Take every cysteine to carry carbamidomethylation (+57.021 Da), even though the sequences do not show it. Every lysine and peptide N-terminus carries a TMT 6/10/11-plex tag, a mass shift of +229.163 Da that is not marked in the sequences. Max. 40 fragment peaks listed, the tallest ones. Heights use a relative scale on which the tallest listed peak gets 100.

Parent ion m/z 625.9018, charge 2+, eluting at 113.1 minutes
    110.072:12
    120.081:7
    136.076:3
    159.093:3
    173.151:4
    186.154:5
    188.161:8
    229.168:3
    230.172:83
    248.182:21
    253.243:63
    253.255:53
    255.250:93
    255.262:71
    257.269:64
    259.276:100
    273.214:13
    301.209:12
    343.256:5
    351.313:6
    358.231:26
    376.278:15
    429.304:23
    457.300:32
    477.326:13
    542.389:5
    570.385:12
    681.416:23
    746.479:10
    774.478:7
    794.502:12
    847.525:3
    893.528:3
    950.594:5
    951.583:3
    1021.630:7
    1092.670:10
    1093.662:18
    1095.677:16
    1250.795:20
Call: AGVIGFTK (secure, 98%)
PTMs: only the fixed ones | Formula: C53[13C]8H101N11[15N]2O14 | Theoretical neutral mass: 1249.7800 Da | Error: +7.2 ppm | Bond coverage: 6 of 7 | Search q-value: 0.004 | From protein: (3R)-3-hydroxyacyl-CoA dehydrogenase (MGAL_10B084189, A0A8B6CCU6) | Taxon: Mytilus galloprovincialis | Measured neutral mass: 1249.789 Da | Residues the ladder does not order: G5-F6
Annotated peaks: 376.28 (y1 +K), 477.33 (y2 +T), 681.42 (y4 +GF), 794.50 (y5 +I), 950.59 (y7 +GV), 301.21 (b1 +A), 358.23 (b2 +G), 457.30 (b3 +V), 570.39 (b4 +I), 774.48 (b6 +GF), 273.21 (a1), 429.30 (a3), 542.39 (a4), 746.48 (a6), 1250.80 (prec), 120.08 (immonium F), 230.17 (intact tag)

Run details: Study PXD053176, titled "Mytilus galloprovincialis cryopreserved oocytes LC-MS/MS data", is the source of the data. Derived from Mytilus galloprovincialis. The sample: material: oocytes; multiplexed conditions: seawater control, DMSO 1.5 M, ethylene glycol 1.5 M, each cryoprotectant with flash freezing or monitored slow freezing; fraction: 8. The peptides come from proteins digested with trypsin. Spectra were acquired on LTQ Orbitrap Elite.